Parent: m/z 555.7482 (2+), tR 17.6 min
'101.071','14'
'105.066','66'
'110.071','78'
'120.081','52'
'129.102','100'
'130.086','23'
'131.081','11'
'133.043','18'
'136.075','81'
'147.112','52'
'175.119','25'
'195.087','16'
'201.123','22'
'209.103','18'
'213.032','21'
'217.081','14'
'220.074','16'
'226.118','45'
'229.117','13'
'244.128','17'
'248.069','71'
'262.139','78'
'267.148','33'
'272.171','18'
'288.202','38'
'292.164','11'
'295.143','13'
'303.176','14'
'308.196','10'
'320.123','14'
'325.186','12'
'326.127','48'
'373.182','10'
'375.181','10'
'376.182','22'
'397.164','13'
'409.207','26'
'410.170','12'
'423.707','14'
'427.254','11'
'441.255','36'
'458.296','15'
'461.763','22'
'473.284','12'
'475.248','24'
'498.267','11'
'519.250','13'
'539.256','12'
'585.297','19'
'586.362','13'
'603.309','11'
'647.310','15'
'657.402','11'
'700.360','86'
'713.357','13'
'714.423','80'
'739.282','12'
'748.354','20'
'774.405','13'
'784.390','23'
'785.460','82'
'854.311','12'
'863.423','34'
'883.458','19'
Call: SC(+57.02)YPQVNDK (firm)
PTMs: carbamidomethylation on C2 | Chemical formula: C46H71N13O17S | Monoisotopic mass: 1109.4812 Da | Error: +0.6 ppm | Matched intensity: 38% | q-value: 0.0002 | Protein match: Uncharacterized protein LOC116303283 isoform X1 (LOC116303283, A0A6P8IP50) | Protein positions: 73-81 | Measured neutral mass: 1109.482 Da
What each peak is: y1 = 147.11; y2 = 262.14; y3 = 376.18; y4 = 475.25; y5 = 603.31; y6 = 700.36; y7 = 863.42; b2 = 248.07; y1-H2O = 129.10; y1-NH3 = 130.09; y2-H2O = 244.13; y5-H2O = 585.30; a2 = 220.07; PQV internal = 325.19; immonium Q = 101.07; immonium C(cam) = 133.04; immonium Y = 136.08

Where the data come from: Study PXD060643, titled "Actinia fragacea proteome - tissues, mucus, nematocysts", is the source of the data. Sample species: Actinia fragacea. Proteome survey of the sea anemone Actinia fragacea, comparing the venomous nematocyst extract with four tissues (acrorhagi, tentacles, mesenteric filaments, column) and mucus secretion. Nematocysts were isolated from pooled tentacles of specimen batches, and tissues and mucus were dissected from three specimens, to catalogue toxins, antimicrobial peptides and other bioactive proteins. Conditions of this sample: material: nematocysts; extract: SDT buffer protein extract, trypsin digest. Protease for the digest: trypsin. Spectra from Q Exactive HF.